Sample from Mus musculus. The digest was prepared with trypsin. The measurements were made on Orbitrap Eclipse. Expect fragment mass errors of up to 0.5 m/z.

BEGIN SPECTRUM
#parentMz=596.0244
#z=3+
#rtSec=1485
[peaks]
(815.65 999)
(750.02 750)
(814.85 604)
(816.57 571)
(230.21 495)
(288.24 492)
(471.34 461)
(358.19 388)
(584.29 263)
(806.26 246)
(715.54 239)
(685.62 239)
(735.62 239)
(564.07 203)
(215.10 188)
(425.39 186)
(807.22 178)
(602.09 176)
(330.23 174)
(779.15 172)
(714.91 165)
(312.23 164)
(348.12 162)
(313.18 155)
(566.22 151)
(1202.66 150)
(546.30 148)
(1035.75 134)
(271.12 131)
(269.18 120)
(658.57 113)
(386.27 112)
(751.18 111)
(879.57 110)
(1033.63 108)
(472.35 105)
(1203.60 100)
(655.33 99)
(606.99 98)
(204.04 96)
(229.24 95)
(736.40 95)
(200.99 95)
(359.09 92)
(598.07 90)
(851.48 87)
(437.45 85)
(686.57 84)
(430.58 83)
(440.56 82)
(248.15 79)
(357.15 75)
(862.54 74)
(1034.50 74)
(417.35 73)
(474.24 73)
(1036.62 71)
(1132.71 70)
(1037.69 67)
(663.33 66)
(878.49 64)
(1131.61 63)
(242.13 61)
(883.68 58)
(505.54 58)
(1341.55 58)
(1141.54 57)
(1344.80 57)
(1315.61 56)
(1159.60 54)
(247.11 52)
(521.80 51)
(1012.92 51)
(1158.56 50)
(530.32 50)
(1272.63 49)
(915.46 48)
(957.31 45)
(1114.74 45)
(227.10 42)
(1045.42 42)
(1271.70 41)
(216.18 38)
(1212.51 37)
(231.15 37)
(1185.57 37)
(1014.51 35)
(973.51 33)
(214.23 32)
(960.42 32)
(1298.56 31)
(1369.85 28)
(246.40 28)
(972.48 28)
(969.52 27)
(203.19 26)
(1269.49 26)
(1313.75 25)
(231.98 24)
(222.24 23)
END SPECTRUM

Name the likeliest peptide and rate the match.
[TMT6plex]-QLIAGGNK[TMT6plex]EELR
Match confidence: 99%
Next best: nothing close

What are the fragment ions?
| m/z | ion |
|---|---|
| 271.12 | y2-NH3 |
| 288.24 | y2 |
| 330.23 | a1 |
| 358.19 | b1 |
| 359.09 | b1 iso1 |
| 417.35 | y3 |
| 471.34 | b2 |
| 472.35 | b2 iso1 |
| 546.30 | y4 |
| 566.22 | y8²⁺ |
| 584.29 | b3 |
| 602.09 | y9²⁺ |
| 655.33 | b4 |
| 658.57 | y10²⁺ |
| 685.62 | b9²⁺ |
| 714.91 | y11²⁺ |
| 750.02 | b10²⁺ |
| 883.68 | b7 |
| 1131.61 | y8 |
| 1202.66 | y9 |
| 1203.60 | y9 iso1 |
| 1315.61 | y10 |
| 1369.85 | b9 |